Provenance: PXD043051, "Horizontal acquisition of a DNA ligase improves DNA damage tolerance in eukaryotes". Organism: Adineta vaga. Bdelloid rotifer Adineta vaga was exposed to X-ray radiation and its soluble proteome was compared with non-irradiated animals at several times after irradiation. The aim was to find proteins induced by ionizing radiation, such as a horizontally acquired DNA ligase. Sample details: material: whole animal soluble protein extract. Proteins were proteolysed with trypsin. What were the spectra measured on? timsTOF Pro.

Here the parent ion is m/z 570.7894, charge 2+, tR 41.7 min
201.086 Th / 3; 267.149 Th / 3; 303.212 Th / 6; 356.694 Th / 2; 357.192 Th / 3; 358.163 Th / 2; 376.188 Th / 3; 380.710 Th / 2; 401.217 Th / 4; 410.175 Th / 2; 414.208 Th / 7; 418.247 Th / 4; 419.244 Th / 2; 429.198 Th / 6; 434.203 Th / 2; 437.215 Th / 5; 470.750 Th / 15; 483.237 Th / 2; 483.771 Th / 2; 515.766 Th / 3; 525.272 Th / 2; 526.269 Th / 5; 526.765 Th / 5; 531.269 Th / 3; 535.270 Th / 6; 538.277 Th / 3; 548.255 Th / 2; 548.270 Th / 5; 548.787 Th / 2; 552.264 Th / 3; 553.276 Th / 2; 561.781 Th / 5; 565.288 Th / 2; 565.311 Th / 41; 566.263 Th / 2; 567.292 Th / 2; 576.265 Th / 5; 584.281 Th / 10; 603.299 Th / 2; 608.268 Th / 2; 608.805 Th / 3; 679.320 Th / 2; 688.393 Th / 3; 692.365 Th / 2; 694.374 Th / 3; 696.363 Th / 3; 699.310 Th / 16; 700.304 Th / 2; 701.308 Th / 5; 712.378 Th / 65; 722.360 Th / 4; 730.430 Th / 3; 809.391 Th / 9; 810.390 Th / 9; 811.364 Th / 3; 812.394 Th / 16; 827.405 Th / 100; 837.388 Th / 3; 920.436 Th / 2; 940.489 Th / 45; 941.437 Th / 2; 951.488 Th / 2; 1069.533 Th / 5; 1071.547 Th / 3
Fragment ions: 201.086 b2, 303.212 y2, 356.694 y5^2, 358.163 internal EID, 376.188 internal IDF, 401.217 y3-NH3, 410.175 internal DFF, 414.208 y6^2, 418.247 y3, 429.198 b4, 470.750 y7^2, 526.269 y8-H2O^2, 526.765 y8-NH3^2, 535.270 y8^2, 548.270 a5, 561.781 precursor-H2O^2, 565.311 y4, 576.265 b5, 694.374 y5-H2O, 712.378 y5, 809.391 y6-H2O, 810.390 y6-NH3, 827.405 y6, 940.489 y7, 1069.533 y8
Leading candidate: AEIDFFDRK
Certainty: 99%
Alternative assignments: -
PTMs: none
Calculated monoisotopic mass: 1139.5611 Da
Mass error: +2.7 ppm